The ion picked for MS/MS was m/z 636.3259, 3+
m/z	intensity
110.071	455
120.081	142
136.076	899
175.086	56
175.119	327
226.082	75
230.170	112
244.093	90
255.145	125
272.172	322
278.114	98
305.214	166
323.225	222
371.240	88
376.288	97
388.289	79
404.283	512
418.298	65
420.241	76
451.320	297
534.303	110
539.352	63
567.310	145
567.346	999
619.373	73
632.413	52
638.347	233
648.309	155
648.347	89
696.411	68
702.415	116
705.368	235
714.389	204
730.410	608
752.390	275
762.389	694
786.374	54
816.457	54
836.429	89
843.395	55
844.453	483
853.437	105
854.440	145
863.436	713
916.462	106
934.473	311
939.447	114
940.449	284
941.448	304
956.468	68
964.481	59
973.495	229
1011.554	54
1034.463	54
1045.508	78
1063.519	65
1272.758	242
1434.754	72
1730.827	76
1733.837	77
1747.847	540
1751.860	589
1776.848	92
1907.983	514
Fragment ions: 175.12 y1+; 272.17 y2+; 371.24 y3+; 534.30 y4+; 648.35 y5+; 705.37 y6+; 762.39 y7+; 863.44 y8+; 934.47 y9+; 1063.52 y10+; 404.28 b1+; 567.35 b2+; 730.41 b3+; 844.45 b4+; 973.50 b5+; 255.15 y2-NH3+; 916.46 y9-H2O+; 1045.51 y10-H2O+; 956.47 b5-NH3+; 376.29 a1+; 539.35 a2+; 702.42 a3+; 816.46 a4+; 226.08 internal NE-H2O; 244.09 internal NE; 278.11 internal YN; 136.08 imm. Y; 305.21 whole tag
Likeliest peptide: [TMTpro]-VYYNEATGGNYVPR - 0.99
Modified residues: a TMTpro tag on the N-terminus
Calculated monoisotopic mass: 1905.9546 Da
Backbone bonds with an ion: 13 of 13
Protein match: Tubulin beta chain (Tubb4a, A6KQR9)
Residues: 49-62
Protein's organism: Rattus norvegicus
Measured neutral mass: 1905.956 Da
Termini: one end was not made by the enzyme

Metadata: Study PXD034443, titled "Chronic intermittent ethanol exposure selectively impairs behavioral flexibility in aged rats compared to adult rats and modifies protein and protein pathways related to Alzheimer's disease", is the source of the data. Source species: Rattus norvegicus. The sample: material: hippocampus; time: young adult (8 weeks old at start); tmt mix: ethanol gavage and water gavage rats; fraction: 24. Protease used: trypsin. Mass spectrometer used: Q Exactive HF.